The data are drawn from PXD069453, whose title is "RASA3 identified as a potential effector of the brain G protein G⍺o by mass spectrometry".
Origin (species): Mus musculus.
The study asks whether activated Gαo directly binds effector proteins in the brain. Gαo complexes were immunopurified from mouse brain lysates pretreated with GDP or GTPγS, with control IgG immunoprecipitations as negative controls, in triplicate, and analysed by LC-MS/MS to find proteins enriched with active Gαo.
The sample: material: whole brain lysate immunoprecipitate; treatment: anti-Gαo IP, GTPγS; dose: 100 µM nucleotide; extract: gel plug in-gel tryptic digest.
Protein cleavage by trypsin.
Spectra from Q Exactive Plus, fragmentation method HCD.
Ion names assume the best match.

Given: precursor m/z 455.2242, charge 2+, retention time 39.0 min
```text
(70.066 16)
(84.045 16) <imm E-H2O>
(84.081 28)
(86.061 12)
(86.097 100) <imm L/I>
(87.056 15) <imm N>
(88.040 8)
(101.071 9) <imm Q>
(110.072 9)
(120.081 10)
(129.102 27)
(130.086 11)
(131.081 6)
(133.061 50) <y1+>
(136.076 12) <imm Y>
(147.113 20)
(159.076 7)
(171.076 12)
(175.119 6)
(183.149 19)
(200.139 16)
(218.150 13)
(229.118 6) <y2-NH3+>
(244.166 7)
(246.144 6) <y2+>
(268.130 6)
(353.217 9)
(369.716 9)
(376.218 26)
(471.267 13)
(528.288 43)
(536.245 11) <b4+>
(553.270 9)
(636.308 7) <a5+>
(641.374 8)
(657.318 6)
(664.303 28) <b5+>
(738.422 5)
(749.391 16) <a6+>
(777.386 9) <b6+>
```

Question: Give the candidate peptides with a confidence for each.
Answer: SREYQLN (0.85); none of these (0.15)

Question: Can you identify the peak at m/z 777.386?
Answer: That peak, m/z 777.386, is b6+: the first 6 residues (SREYQL), charge 1+.